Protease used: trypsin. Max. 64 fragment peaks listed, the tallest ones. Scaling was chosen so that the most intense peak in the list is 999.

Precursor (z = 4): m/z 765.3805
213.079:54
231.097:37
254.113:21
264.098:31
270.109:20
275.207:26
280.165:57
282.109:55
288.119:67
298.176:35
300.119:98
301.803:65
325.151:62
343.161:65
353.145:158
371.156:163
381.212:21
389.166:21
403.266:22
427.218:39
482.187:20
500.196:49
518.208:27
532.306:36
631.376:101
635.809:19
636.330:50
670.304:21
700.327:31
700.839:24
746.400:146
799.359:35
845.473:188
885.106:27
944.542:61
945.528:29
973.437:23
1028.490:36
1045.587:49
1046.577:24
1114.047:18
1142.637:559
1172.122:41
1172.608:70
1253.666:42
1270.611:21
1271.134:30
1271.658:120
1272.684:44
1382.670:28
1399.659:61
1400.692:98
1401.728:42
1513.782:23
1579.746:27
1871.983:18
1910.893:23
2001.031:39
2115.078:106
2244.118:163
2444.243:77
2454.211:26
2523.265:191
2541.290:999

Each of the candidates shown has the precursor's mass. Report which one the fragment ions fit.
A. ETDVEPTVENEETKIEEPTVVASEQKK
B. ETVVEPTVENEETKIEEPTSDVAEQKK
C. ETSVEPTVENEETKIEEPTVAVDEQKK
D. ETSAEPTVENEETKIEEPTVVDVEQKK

The peptide is ETSAEPTVENEETKIEEPTVVDVEQKK (D). Matched b and y ions: 4 for A, 4 for B, 5 for C and 19 for D.

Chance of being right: 0.99
Peak assignments: 275.207 -> y2; 403.266 -> y3; 532.306 -> y4; 631.376 -> y5; 746.400 -> y6; 845.473 -> y7; 944.542 -> y8; 1045.587 -> y9; 1142.637 -> y10; 1871.983 -> y16; 2001.031 -> y17; 2115.078 -> y18; 2244.118 -> y19; 2444.243 -> y21; 2541.290 -> y22; 1271.134 -> y22++; 231.097 -> b2; 389.166 -> b4; 518.208 -> b5; 1253.666 -> y11-H2O; 1114.047 -> y19-NH3++; 2523.265 -> y22-H2O; 300.119 -> b3-H2O; 371.156 -> b4-H2O; 500.196 -> b5-H2O; 270.109 -> SAE-H2O internal; 280.165 -> PTV-H2O internal; 288.119 -> SAE internal; 298.176 -> PTV internal; 325.151 -> VEN-H2O internal; 343.161 -> VEN internal; 427.218 -> EPTV internal; 670.304 -> PTVENE internal